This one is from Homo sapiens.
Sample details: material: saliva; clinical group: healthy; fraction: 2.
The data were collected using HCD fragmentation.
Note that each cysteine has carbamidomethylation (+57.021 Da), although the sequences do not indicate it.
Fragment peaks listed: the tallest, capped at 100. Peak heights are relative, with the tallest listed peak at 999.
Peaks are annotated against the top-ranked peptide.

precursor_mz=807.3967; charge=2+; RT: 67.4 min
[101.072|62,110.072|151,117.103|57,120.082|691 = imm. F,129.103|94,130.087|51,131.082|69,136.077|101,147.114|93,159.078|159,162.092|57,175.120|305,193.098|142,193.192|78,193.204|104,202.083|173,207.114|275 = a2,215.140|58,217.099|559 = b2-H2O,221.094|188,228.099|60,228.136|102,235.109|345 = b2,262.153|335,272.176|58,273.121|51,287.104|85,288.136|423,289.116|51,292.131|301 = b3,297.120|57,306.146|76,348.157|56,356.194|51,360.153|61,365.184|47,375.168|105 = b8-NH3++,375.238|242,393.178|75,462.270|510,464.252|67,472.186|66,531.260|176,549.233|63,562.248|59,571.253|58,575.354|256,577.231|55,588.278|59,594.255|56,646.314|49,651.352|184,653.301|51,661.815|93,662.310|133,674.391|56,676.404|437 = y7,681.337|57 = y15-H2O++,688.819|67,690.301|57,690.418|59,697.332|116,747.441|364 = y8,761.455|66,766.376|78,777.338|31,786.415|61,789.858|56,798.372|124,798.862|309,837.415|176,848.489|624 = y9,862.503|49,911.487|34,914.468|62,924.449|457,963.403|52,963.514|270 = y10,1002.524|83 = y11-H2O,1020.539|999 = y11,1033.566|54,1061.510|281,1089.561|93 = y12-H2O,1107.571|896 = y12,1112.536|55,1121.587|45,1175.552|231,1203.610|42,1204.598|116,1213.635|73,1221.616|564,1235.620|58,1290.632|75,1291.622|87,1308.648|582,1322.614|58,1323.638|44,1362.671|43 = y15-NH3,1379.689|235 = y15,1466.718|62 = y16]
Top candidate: FSGSKSGN[+0.9840]TASLTVSGL
Reliability: 0.75
Close rivals: FSGSKSGNTASLTVSGL via the M+1 peak [0.05]; other [0.20]